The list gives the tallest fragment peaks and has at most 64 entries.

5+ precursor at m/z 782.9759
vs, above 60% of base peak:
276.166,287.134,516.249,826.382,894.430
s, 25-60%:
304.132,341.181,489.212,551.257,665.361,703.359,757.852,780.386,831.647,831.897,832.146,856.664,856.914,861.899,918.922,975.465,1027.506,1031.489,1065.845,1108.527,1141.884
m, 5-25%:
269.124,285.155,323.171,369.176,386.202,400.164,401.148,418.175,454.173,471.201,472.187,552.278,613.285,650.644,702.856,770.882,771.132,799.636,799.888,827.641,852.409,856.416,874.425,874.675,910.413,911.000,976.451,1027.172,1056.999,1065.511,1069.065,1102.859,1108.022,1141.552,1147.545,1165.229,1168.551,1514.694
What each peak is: y2 276.166; y4 552.278; y5 665.361; y6 780.386; y7 894.430; y8 1031.489; y8^2 516.249; y9 1168.551; y13 1514.694; y13^2 757.852; y14^2 826.382; y14^3 551.257; y15^2 861.899; y16^2 918.922; y17^2 975.465; y17^3 650.644; y18^2 1056.999; y27^3 1027.172; y28^3 1065.511; y29^3 1108.527; y30^3 1141.552; y31^3 1165.229; b3 304.132; b4 418.175; b5 489.212; b24^3 852.409; y16-NH3^2 910.413; b4-H2O 400.164; b4-NH3 401.148; b5-H2O 471.201; b5-NH3 472.187; internal TNA-H2O 269.124; internal NAV 285.155; internal TNA 287.134; internal TNAV 386.202; y27^3 13C 1027.506; y28^3 13C 1065.845; y30^3 13C 1141.884
Matches:
1) AMTNAVEDAGIRPEEITYINAHGTSTHHNDLFETR (near certain)
Modifications: none
Formula: C166H256N50O58S
Theoretical neutral mass: 3909.8340 Da
Intensity explained: 68%
Bond coverage: 20 of 34
Protein match: 3-oxoacyl-[acyl-carrier-protein] synthase 2 (fabF, A0AAQ2Z629)
Taxon: Roseburia intestinalis
Observed mass: 3909.843 Da

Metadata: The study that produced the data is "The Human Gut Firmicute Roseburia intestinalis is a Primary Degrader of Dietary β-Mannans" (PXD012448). The sample was obtained from Roseburia intestinalis L1-82. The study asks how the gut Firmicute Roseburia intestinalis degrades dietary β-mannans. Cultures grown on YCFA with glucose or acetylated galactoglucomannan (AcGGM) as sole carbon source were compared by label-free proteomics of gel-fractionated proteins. Proteins were digested with trypsin. The mass spectrometer used was Q Exactive, with HCD as the fragmentation method.